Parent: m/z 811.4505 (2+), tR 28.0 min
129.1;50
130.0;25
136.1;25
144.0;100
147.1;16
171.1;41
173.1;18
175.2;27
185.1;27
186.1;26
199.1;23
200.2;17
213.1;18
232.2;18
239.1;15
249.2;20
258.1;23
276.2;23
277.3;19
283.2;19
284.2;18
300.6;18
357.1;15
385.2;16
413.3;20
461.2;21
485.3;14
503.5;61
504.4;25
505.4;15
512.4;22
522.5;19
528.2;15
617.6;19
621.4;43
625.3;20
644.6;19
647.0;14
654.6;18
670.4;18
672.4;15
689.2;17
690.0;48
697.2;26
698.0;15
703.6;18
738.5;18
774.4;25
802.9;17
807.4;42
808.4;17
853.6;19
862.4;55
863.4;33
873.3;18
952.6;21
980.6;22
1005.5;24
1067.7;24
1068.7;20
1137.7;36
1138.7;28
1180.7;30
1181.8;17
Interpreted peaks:
147.1 y1 +K
413.3 y3 +EH
512.4 y4 +V
625.3 y5 +L
738.5 y6 +I
853.6 y7 +D
952.6 y8 +V
1137.7 y10 +GQ
485.3 b5
670.4 b7 +GQ
129.1 y1-H2O
283.2 b3-H2O
980.6 b10-NH3
1138.7 y10 isotope
Leading candidate: GKDALGQVDILVEHK, secure, 99%
Mods: none; Error: +1.8 ppm; Intensity explained: 20%; Bond coverage: 8 of 14; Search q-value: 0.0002; Observed mass: 1620.886 Da; Stretches of unproven order: G1-L5, G6-Q7, E13-H14

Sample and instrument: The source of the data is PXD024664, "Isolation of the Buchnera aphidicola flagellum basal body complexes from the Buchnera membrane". Organism(s): Buchnera aphidicola str. APS (Acyrthosiphon pisum). The sample: strain: APS (symbiont of Acyrthosiphon pisum); material: Buchnera cells isolated from pea aphids; host: Acyrthosiphon pisum line LSR1, 4th instar. Digested with trypsin. The peptides were measured on Orbitrap Fusion. Expect fragment mass errors of up to 0.5 m/z.